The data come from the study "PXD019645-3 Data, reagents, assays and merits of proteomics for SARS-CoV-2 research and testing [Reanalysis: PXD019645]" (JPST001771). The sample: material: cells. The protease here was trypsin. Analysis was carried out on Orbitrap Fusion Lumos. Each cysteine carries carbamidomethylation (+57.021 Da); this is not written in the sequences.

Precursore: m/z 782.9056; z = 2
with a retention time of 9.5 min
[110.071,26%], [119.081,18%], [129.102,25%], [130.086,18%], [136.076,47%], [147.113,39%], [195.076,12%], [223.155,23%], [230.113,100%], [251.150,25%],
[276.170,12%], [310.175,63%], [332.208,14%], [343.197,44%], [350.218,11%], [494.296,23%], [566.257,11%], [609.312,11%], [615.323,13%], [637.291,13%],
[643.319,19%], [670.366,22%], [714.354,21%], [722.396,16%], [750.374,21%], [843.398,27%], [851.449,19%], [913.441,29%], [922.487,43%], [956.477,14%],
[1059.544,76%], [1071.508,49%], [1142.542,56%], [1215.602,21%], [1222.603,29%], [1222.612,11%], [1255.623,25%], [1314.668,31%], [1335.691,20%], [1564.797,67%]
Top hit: TQLYHAEIDALYK, probability 99%
Modifications: none | Chemical formula: C72H109N17O22 | Calculated mass: 1563.7933 Da | Precursor mass error: +2.1 ppm | Share of listed intensity explained: 73% | Bond coverage: 11 of 12 | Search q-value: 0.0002 | Neutral mass: 1563.797 Da | Residues the ladder does not order: T1-Q2
Peak labels: 147.113 (y1) | 310.175 (y2) | 494.296 (y4) | 851.449 (y7) | 922.487 (y8) | 1059.544 (y9) | 1222.612 (y10) | 1335.691 (y11) | 230.113 (b2) | 343.197 (b3) | 643.319 (b5) | 714.354 (b6) | 843.398 (b7) | 956.477 (b8) | 1071.508 (b9) | 1142.542 (b10) | 1255.623 (b11) | 129.102 (y1-H2O) | 130.086 (y1-NH3) | 615.323 (a5) | 1564.797 (p) | 110.071 (immonium H) | 136.076 (immonium Y)